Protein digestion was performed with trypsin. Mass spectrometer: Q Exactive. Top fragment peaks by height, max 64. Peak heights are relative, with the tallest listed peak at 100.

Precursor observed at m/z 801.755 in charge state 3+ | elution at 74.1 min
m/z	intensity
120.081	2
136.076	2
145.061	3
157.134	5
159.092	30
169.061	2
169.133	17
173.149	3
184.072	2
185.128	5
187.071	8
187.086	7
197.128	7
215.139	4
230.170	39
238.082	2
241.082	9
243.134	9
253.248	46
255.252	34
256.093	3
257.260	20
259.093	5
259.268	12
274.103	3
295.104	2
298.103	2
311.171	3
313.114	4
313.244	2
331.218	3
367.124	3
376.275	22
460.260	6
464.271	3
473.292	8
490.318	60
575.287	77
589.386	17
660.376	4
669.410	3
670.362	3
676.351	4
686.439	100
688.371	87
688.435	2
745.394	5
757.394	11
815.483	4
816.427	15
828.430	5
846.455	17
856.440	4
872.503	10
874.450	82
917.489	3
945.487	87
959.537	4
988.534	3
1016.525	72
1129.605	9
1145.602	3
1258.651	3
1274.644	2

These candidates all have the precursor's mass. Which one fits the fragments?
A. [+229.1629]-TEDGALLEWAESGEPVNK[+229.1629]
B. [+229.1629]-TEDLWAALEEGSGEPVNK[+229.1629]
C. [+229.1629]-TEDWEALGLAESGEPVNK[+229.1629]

Final answer: B, [+229.1629]-TEDLWAALEEGSGEPVNK[+229.1629].

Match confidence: very high, 99%
Matched peaks: 145.061 = GS internal, 157.134 = AL-CO internal, 159.092 = Imm-W, 169.061 = EG-H2O internal, 169.133 = PV-CO internal, 185.128 = AL internal, 187.071 = EG internal, 197.128 = PV internal, 215.139 = LE-CO internal, 230.170 = cleaved tag, 241.082 = EE-H2O internal, 243.134 = LE internal, 256.093 = EGS-H2O internal, 259.093 = EE internal, 274.103 = EGS internal, 311.171 = PVN internal, 331.218 = b1, 376.275 = y1, 460.260 = b2, 473.292 = y2-NH3, 490.318 = y2, 575.287 = b3, 589.386 = y3, 660.376 = a4, 669.410 = y4-NH3, 670.362 = b4-H2O, 686.439 = y4, 688.371 = b4, 815.483 = y5, 846.455 = a5, 856.440 = b5-H2O, 872.503 = y6, 874.450 = b5, 917.489 = a6, 945.487 = b6, 959.537 = y7, 988.534 = a7, 1016.525 = b7, 1129.605 = b8, 1145.602 = y9, 1258.651 = b9, 1274.644 = y10